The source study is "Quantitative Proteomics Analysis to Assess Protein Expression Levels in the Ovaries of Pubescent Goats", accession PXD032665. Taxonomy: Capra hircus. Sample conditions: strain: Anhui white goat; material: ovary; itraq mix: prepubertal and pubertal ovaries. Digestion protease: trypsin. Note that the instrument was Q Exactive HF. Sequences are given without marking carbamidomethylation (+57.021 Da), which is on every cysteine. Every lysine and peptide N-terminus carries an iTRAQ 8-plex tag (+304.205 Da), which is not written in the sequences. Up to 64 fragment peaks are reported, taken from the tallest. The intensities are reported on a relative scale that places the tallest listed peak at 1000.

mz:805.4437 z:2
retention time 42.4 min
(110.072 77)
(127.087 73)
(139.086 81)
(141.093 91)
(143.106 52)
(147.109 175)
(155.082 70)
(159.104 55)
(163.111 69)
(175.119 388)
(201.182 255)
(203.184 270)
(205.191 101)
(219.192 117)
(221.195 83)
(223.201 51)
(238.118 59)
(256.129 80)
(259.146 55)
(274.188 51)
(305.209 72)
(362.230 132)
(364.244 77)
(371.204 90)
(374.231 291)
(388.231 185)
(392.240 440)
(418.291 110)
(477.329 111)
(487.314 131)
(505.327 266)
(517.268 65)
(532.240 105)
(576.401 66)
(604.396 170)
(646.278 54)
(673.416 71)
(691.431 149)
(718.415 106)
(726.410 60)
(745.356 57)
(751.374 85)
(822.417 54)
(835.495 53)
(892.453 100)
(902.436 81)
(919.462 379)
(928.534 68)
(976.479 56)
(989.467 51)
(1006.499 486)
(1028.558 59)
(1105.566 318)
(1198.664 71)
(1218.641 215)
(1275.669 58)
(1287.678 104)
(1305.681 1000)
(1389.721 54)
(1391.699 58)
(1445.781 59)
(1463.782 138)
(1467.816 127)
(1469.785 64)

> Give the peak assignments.
mz,ion
175.119,y1
238.118,SPA-H2O internal
256.129,SPA internal
274.188,y2
364.244,a1
371.204,y3-NH3
388.231,y3
392.240,b1
477.329,a2
487.314,b2-H2O
505.327,b2
517.268,y4
532.240,PASFE internal
576.401,a3
604.396,b3
673.416,b4-H2O
691.431,b4
751.374,y6
822.417,y7
902.436,y8-NH3
919.462,y8
928.534,b7-H2O
989.467,y9-NH3
1006.499,y9
1105.566,y10
1218.641,y11

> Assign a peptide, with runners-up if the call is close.
SLVSPASFENVR
How sure: 99%

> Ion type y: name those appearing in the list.
y1, y2, y3, y4, y6, y7, y8, y9, y10 and y11.

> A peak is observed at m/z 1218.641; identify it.
The ion y11 accounts for m/z 1218.641: the last 11 residues (LVSPASFENVR), charge 1+.

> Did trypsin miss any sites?
No.

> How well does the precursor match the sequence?
From the calculated m/z, 805.4462, an error of -3.1 ppm follows.